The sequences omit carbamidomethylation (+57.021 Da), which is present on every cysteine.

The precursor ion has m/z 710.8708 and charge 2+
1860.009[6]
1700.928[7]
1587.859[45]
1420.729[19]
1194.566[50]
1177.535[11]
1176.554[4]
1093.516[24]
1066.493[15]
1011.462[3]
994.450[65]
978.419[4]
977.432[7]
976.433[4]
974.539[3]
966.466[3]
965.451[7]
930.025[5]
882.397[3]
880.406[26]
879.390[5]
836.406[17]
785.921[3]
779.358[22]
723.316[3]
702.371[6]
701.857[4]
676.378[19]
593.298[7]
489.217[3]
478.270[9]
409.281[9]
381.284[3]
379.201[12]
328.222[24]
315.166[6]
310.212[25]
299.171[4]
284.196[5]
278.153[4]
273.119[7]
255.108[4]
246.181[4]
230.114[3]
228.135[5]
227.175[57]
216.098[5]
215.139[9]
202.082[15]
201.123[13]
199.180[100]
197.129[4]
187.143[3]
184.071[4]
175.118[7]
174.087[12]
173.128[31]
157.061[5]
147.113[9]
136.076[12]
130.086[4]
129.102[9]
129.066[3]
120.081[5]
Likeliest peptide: IITVNTGEDVTMK
Est. probability: 99%
Modified residues: none | Precursor error: -0.6 ppm | Intensity explained: 70% | Bond coverage: 10 of 12 | Peptide ends: one end was not made by the enzyme
Peaks accounted for: {"y(1)-H2O": 129.102, "y(1)-NH3": 130.086, "y(1)": 147.113, "int(TV-CO)": 173.128, "int(IT-CO)": 187.143, "int(IT-H2O)": 197.129, "a(2)": 199.180, "int(TV)": 201.123, "int(IT)": 215.139, "int(NT)": 216.098, "b(2)": 227.175, "int(NTG-H2O)": 255.108, "int(NTG)": 273.119, "y(2)": 278.153, "b(3)-H2O": 310.212, "int(TVN)": 315.166, "b(3)": 328.222, "y(3)": 379.201, "b(4)-H2O": 409.281, "y(4)": 478.270, "y(9)-NH3++": 489.217, "y(5)": 593.298, "y(7)": 779.358, "y(8)": 880.406, "y(9)-H2O": 976.433, "y(9)-NH3": 977.432, "y(9)": 994.450, "y(10)": 1093.516, "y(11)-H2O": 1176.554, "y(11)-NH3": 1177.535, "y(11)": 1194.566, "prec": 1420.729}

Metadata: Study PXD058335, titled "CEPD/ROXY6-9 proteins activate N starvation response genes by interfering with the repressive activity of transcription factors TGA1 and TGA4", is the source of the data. Source species: Arabidopsis thaliana. Sample conditions: strain: Col-0; material: root; treatment: biotin 150 µM, 1 h; extract: streptavidin pull-down of biotinylated proteins. The protease used was trypsin. The spectra were recorded on Q Exactive HF. Note that fragments of known charge are reported as if singly charged.